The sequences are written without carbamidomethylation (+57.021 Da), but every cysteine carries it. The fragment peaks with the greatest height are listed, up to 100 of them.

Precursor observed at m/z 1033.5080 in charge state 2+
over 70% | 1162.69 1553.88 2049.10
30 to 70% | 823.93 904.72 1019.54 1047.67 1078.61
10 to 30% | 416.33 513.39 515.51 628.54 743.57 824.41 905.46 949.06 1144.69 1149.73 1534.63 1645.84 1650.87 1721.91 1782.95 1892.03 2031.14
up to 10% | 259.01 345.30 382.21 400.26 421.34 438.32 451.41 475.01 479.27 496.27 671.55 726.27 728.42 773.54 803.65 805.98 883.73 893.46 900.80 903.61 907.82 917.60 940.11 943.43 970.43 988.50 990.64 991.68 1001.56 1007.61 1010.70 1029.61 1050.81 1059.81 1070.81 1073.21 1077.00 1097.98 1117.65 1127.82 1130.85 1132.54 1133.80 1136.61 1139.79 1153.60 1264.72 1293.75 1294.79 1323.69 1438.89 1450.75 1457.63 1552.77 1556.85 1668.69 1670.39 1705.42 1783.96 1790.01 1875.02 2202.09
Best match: GLINDPYMDGSCDIVAGLR (99%)
Mods: only the fixed ones
Precursor error: +19.6 ppm
Matched intensity: 53%
Organism: Desulfonema limicola
Measured neutral mass: 2065.001 Da
Residues whose order the peaks leave open: G1-I3, N4-D5, P6-Y7, G17-L18
Fragment annotation:
m/z 345.30: y3
m/z 416.33: y4
m/z 513.39: b5
m/z 515.51: y5
m/z 628.54: y6
m/z 743.57: y7
m/z 773.54: b7
m/z 903.61: y8
m/z 904.72: b8
m/z 990.64: y9
m/z 1001.56: b9-H2O
m/z 1019.54: b9
m/z 1029.61: y10-H2O
m/z 1047.67: y10
m/z 1144.69: y11-H2O
m/z 1162.69: y11
m/z 1293.75: y12
m/z 1323.69: b12
m/z 1534.63: b14-NH3
m/z 1553.88: y14
m/z 1650.87: b15
m/z 1721.91: b16
m/z 1782.95: y16
m/z 1783.96: y16 isotope
m/z 1875.02: b18-NH3
m/z 1892.03: b18

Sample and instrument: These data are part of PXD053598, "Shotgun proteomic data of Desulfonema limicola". This one is from Desulfonema limicola str. Jadebusen. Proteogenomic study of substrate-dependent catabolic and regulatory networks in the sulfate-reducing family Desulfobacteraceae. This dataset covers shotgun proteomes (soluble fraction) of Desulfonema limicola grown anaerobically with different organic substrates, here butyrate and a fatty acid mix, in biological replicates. The sample: strain: Jadebusen; material: cells; extract: whole-cell urea/thiourea lysate, tryptic in-solution digest (shotgun). Proteins were proteolysed with trypsin. Spectra from Bruker Daltonics amaZon series. Fragment tolerance: 0.5 m/z.